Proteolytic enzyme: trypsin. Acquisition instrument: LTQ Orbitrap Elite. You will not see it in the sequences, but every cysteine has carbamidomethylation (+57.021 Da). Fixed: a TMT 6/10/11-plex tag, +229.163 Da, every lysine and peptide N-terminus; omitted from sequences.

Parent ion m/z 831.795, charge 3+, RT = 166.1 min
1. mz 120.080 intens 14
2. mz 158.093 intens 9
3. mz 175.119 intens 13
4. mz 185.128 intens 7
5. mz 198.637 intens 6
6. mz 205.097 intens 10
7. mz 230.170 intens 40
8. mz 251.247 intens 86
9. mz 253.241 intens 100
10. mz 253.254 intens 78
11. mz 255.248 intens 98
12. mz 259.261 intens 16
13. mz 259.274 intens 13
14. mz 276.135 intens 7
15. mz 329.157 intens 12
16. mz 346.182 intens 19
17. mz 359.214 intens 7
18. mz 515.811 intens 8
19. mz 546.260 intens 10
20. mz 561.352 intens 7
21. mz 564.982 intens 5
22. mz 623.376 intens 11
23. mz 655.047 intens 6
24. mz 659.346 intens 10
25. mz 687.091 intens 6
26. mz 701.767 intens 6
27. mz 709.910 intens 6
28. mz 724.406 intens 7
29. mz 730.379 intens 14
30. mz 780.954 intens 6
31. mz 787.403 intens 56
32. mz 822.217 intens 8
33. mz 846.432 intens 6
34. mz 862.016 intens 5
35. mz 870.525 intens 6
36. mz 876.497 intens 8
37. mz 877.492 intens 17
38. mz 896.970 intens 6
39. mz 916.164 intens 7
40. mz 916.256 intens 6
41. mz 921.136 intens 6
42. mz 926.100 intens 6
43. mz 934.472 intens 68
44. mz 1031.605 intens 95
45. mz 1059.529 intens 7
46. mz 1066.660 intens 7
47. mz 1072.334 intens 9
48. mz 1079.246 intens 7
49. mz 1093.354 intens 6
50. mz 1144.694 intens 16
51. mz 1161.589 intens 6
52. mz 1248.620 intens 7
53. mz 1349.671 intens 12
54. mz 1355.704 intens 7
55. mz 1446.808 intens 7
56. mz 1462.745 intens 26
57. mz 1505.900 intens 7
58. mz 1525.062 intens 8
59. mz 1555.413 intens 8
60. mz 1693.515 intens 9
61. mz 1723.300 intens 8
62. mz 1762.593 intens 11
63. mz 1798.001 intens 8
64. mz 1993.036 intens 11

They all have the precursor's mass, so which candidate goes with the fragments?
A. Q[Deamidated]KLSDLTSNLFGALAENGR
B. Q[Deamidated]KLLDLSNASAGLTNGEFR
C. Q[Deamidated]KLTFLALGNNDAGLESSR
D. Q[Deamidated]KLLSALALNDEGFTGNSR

A, namely Q[Deamidated]KLSDLTSNLFGALAENGR.

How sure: confident
What each peak is:
immonium F	120.080
y(1)-NH3	158.093
y(1)	175.119
intact tag	230.170
internal-FGA	276.135
y(3)-NH3	329.157
y(3)	346.182
b(1)	359.214
y(5)	546.260
b(7)^2+	623.376
y(6)	659.346
y(7)	730.379
y(8)	787.403
y(9)	934.472
b(5)	1031.605
b(6)	1144.694
y(11)	1161.589
y(12)	1248.620
y(13)	1349.671
b(9)	1446.808
y(14)	1462.745